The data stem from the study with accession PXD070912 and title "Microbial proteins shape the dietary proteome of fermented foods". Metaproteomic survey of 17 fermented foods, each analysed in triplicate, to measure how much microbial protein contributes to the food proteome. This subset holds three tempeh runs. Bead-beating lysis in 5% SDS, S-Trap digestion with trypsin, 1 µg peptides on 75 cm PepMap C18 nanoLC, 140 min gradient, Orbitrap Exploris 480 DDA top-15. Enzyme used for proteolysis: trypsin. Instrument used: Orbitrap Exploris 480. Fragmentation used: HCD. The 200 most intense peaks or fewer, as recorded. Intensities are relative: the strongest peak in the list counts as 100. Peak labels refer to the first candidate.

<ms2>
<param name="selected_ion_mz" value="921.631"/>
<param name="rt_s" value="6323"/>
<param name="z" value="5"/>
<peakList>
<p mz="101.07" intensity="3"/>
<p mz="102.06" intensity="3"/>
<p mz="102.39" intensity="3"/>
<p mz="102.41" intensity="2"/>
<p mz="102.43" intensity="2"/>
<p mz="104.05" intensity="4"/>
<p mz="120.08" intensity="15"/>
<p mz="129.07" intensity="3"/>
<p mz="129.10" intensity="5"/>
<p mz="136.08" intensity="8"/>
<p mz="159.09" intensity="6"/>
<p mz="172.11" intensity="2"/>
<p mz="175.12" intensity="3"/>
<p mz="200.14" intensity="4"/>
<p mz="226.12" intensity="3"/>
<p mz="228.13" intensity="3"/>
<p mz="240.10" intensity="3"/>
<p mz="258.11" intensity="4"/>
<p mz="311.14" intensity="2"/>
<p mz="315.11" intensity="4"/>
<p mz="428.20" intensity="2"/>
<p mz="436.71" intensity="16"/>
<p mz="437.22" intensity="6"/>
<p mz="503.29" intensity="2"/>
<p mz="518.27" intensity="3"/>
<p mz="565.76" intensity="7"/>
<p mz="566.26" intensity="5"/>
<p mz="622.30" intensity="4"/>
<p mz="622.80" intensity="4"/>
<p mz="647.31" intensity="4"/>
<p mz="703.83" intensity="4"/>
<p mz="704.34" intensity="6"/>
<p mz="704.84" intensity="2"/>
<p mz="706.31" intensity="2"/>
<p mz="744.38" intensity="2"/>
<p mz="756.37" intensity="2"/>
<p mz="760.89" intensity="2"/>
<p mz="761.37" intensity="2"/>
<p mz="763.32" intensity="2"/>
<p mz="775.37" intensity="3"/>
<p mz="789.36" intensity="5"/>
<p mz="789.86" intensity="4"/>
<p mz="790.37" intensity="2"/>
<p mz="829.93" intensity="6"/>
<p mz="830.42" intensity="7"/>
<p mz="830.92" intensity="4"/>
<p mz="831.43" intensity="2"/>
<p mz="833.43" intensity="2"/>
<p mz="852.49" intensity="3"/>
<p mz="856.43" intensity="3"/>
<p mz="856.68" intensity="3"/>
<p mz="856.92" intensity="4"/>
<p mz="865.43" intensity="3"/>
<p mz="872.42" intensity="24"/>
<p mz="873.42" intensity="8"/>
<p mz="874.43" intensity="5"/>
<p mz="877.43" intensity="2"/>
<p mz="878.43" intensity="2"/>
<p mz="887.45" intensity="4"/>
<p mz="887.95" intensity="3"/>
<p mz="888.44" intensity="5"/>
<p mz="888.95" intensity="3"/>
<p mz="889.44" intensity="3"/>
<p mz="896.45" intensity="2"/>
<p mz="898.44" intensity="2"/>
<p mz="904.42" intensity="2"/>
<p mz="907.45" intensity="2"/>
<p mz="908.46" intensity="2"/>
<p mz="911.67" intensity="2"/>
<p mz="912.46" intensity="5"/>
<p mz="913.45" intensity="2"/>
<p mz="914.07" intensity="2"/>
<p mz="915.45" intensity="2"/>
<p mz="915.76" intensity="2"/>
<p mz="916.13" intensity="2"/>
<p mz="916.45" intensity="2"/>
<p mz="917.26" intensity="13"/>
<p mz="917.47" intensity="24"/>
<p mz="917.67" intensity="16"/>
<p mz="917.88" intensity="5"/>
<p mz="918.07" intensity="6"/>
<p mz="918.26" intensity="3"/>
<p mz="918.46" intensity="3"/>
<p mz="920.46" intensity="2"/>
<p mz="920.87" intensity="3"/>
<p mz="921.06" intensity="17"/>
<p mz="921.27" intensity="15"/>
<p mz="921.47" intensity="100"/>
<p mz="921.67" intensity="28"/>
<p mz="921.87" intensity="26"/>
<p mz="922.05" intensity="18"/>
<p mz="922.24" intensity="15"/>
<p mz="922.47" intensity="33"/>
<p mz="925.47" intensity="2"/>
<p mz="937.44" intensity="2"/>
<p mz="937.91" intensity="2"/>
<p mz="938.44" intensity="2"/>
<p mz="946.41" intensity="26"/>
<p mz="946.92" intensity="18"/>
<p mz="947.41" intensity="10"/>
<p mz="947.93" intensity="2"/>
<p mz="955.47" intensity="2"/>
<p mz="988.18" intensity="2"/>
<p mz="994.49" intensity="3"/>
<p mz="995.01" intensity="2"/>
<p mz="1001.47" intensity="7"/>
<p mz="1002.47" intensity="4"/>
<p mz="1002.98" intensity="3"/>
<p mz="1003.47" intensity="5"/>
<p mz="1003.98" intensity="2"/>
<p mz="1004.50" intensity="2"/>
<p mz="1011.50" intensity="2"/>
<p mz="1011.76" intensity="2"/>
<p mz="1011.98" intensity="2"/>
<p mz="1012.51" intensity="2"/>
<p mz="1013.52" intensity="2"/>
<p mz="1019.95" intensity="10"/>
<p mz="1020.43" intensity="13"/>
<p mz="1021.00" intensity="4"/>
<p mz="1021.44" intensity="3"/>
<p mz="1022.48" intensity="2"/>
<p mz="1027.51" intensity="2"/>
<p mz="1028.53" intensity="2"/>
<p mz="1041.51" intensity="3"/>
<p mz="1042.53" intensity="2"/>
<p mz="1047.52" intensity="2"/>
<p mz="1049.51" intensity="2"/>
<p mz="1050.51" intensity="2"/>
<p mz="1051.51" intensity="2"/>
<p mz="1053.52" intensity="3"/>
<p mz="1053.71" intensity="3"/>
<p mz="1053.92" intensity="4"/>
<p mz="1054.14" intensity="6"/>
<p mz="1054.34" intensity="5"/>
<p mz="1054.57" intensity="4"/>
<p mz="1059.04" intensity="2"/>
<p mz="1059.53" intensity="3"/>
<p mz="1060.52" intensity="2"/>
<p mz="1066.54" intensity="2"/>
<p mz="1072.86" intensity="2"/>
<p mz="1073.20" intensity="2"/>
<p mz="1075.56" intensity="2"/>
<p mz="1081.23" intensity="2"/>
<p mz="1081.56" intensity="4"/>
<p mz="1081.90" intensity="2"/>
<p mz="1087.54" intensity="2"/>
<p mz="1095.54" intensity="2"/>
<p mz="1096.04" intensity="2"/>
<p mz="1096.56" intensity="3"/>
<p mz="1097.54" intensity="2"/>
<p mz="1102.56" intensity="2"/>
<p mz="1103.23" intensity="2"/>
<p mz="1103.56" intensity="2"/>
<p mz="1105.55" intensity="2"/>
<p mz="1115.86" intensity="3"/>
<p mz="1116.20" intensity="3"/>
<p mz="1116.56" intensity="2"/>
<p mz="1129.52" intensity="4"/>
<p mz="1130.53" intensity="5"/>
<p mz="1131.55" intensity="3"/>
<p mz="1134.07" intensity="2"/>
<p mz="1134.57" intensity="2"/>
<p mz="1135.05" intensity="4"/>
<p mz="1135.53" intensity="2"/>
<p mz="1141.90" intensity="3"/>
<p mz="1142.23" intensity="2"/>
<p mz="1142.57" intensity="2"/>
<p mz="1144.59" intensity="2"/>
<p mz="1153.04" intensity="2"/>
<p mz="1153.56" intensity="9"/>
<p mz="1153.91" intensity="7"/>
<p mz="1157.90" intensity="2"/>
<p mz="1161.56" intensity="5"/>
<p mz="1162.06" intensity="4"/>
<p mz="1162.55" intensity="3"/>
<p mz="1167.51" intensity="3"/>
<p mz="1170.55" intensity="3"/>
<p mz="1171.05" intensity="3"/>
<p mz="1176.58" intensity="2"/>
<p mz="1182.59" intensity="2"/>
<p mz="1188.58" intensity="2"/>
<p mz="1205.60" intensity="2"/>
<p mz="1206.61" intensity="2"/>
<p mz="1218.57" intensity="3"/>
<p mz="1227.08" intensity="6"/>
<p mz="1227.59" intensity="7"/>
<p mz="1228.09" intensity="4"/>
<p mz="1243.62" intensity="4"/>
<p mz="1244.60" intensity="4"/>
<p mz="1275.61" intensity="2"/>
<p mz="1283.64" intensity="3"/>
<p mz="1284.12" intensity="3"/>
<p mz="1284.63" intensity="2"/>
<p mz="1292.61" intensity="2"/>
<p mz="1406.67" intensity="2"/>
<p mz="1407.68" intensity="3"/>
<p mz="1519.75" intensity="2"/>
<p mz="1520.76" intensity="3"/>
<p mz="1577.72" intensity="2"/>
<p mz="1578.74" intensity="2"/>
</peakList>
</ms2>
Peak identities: 175.12 y1, 518.27 y4, 647.31 y5, 775.37 y6, 872.42 y7, 436.71 y7^2+, 1129.52 y9, 1292.61 y10, 1577.72 y13, 789.36 y13^2+, 946.41 y16^2+, 1019.95 y17^2+, 1001.47 b9, 1130.53 b10, 565.76 b10^2+, 1243.62 b11, 622.30 b11^2+, 1406.67 b12, 703.83 b12^2+, 1519.75 b13, 888.44 b15^2+, 1059.53 b19^2+, 1161.56 b21^2+, 1227.08 b22^2+, 1283.64 b23^2+, 937.91 y16-NH3^2+, 428.20 b8-H2O^2+, 1153.04 b21-NH3^2+, 1218.57 b22-NH3^2+, 315.11 PGC(+57.02) internal, 706.31 PSTYQE internal, 101.07 immonium Q, 102.06 immonium E, 104.05 immonium M, 120.08 immonium F, 136.08 immonium Y, 437.22 y7^2+ 13C, 566.26 b10^2+ 13C, 622.80 b11^2+ 13C, 704.34 b12^2+ 13C, 704.84 b12^2+ 13C2, 789.86 y13^2+ 13C, 790.37 y13^2+ 13C2, 873.42 y7 13C, 874.43 y7 13C2, 946.92 y16^2+ 13C, 947.41 y16^2+ 13C2, 1002.47 b9 13C, 1003.47 b9 13C2, 1131.55 b10 13C, 1162.06 b21^2+ 13C, 1162.55 b21^2+ 13C2, 1227.59 b22^2+ 13C, 1228.09 b22^2+ 13C2, 1407.68 b12 13C, 1520.76 b13 13C, 1578.74 y13 13C
Best hit: RPSYTNGPQEIYIQQGN(+0.98)GIFGMIFPGC(+57.02)PSTYQEPQESQQR, 80%
Precursor neutral mass: 4603.119 Da